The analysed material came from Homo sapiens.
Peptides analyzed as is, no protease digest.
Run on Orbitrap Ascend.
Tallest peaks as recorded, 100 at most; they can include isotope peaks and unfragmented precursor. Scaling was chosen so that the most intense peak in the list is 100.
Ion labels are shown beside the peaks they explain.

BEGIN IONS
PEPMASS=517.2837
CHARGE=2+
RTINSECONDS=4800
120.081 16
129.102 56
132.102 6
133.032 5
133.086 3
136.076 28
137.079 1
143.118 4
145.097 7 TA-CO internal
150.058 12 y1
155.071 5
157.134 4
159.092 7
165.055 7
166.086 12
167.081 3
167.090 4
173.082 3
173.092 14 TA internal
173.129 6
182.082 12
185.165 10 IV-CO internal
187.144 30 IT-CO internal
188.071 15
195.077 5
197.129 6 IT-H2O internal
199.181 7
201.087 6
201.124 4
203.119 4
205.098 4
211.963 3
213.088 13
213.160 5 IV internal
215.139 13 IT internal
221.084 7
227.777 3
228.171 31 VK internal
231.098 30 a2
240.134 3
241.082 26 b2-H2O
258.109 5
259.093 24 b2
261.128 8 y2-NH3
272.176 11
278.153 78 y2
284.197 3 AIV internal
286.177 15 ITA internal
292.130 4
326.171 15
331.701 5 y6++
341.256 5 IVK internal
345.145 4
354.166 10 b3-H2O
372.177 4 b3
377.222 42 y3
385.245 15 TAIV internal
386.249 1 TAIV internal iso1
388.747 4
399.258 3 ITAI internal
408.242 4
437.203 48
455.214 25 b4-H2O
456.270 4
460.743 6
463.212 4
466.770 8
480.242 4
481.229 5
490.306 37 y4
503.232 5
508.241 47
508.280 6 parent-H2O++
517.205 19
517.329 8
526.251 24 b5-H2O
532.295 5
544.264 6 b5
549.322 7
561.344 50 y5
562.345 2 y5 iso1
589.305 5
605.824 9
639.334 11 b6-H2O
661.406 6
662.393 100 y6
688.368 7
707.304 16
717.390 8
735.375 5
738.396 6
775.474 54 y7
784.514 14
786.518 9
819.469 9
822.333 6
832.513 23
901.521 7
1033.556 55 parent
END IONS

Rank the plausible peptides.
EEITAIVKM
Estimated probability: 99%

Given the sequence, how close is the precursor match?
The theoretical value, m/z 517.2835, yields a relative error of +0.3 ppm.

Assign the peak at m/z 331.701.
Ion: y6++. m/z: 331.701. Corresponds to the last 6 residues (TAIVKM), charge 2+.

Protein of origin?
Arf-GAP with Rho-GAP domain, ANK repeat and PH domain-containing protein 1 (ARAP1, Q96P48), residues 1151 to 1159.

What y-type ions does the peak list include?
y1, y2, y3, y4, y5, y6 and y7.